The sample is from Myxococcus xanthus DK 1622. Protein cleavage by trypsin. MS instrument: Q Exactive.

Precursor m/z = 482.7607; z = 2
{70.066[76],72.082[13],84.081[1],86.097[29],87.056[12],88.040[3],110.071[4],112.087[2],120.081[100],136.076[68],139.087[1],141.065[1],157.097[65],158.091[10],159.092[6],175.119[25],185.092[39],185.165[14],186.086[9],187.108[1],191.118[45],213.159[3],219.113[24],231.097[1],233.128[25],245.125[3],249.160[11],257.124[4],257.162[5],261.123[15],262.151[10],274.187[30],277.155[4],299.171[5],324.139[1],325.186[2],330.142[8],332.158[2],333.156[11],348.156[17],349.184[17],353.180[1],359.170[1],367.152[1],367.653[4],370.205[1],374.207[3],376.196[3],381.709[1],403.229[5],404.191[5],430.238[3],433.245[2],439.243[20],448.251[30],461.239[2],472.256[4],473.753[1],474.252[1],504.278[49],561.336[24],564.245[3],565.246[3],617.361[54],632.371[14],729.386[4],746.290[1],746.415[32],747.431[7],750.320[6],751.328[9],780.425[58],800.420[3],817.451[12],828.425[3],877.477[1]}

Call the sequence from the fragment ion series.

Precursor record: m/z 482.7607 | charge 2+ | neutral mass 963.507 Da.

Reading from the C-terminal end, the y series starts at water plus a proton (19.018):
y1 175.119: +156.101 = R
y2 274.187: +99.068 = V
y3 403.229: +129.042 = E
y4 504.278: +101.049 = T
y5 617.361: +113.083 = L/I
y6 780.425: +163.064 = Y
y7 877.477: +97.052 = P
Step from the final y ion to the whole peptide (MH+): 87.04 = S

b-ion series, N-terminus onward, starting at 1.007 (a proton):
b2 185.092: +184.085 = tentatively P + S, order unknown
b3 348.156: +163.064 = Y
b4 461.239: +113.083 = L/I

We match the spectrum to SPYLTEVR, calculated mass 963.503 Da. Telling L from I takes more than these masses.

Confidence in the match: 0.99
Annotated peaks:
175.119	y_1 +R
274.187	y_2 +V
403.229	y_3 +E
504.278	y_4 +T
617.361	y_5 +L
780.425	y_6 +Y
877.477	y_7 +P
439.243	y_7 2+
185.092	b_2 +SP
348.156	b_3 +Y
461.239	b_4 +L
158.091	y_1-NH3
257.162	y_2-NH3
381.709	y_6-H2O 2+
430.238	y_7-H2O 2+
330.142	b_3-H2O
157.097	a_2
433.245	a_4
473.753	p-H2O 2+
231.097	internal-TE
233.128	internal-PY-CO
249.160	internal-YL-CO
261.123	internal-PY
277.155	internal-YL
374.207	internal-PYL
70.066	imm P
72.082	imm V
86.097	imm L/I
112.087	imm R-NH3
136.076	imm Y
474.252	p-H2O 2+ 13C